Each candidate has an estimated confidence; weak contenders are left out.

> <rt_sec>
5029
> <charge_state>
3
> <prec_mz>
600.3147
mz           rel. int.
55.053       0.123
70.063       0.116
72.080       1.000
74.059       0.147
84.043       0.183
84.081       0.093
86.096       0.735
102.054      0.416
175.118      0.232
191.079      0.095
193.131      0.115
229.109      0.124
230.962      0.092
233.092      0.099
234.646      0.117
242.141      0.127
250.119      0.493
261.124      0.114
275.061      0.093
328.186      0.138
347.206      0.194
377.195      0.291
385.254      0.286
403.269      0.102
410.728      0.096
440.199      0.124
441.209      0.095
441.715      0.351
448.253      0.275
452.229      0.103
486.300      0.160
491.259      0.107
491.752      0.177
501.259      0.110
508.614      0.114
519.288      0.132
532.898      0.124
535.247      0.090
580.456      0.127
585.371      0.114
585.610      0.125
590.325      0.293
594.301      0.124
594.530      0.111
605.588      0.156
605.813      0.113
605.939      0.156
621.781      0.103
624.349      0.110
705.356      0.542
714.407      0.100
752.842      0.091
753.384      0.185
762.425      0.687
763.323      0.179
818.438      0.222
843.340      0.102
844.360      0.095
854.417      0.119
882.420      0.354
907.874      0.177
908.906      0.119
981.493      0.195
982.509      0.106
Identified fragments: 70.063 -> P immonium | 72.080 -> V immonium | 74.059 -> T immonium | 84.043 -> E-H2O immonium | 86.096 -> L/I immonium | 102.054 -> E immonium | 175.118 -> y1 | 328.186 -> int VLD | 347.206 -> y3 | 377.195 -> b7++ | 441.715 -> b8++ | 448.253 -> y4 | 491.259 -> b9++ | 519.288 -> y5 | 590.325 -> y6 | 594.301 -> parent-H2O+++ | 624.349 -> b6 | 705.356 -> y7 | 753.384 -> b7 | 818.438 -> y8 | 882.420 -> b8 | 981.493 -> b9
Ranking:
  ARPDALEEVLDAATTAR - 0.99
PTMs: none
Elemental formula: C75H127N23O28
Calculated mass: 1797.9221 Da
Precursor mass error: +0.1 ppm
Matched intensity: 51%
Cleavages seen: 10 of 16
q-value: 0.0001
Source protein: Aldehyde dehydrogenase (gabD2, I3R7V3)
Location: 103-119
Measured neutral mass: 1797.922 Da
Order not fixed by the main ion series: A1-L6, T15-A16

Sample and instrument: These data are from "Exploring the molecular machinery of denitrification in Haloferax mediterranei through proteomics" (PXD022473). In terms of species, the sample is from Haloferax mediterranei ATCC 33500. Sample conditions: strain: R-4 (ATCC 33500); material: membrane fraction (detergent micelles); genotype: wild type; treatment: anaerobic with 50 mM nitrate (denitrifying); time: 6 days anaerobic incubation; medium: 20% salt water with 0.5% yeast extract; extract: Triton X-100 solubilised membrane proteins; method: reversed-phase peptide LC, positive ESI QTOF, Auto MS/MS. Digestion of the proteins employed trypsin. The fragments were produced by CID.